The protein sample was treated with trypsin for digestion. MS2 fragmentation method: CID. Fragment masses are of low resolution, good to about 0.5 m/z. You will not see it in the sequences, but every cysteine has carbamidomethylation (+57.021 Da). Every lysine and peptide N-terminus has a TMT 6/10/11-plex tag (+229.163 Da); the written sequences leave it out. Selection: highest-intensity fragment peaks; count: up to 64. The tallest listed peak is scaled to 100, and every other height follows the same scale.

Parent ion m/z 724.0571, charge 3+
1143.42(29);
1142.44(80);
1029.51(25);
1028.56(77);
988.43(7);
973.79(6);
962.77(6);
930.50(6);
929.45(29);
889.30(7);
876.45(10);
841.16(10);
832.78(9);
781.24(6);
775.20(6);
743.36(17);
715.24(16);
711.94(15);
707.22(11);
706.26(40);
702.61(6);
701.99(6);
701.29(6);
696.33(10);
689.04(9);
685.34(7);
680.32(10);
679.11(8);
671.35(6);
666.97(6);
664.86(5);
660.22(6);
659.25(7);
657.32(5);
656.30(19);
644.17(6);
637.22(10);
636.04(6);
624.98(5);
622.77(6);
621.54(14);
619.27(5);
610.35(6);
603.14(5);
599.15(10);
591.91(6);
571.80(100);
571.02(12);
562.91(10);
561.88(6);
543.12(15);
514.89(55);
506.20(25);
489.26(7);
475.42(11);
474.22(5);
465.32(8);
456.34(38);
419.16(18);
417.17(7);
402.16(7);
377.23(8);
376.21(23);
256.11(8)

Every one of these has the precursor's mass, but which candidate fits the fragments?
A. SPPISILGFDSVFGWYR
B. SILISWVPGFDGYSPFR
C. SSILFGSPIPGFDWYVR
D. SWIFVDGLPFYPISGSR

B.

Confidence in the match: 99%
Annotation: [(571.80, "y10 2+"), (1142.44, "y10"), (1028.56, "b7"), (1143.42, "y10 isotope"), (929.45, "b6"), (1029.51, "b7 isotope"), (506.20, "y4"), (656.30, "b4 or b10-H2O 2+"), (419.16, "y3"), (743.36, "b5"), (543.12, "b3"), (621.54, "y11 2+"), (841.16, "y7"), (876.45, "b14 2+"), (832.78, "b13 2+"), (988.43, "y8"), (930.50, "b6 isotope"), (591.91, "b9 2+")]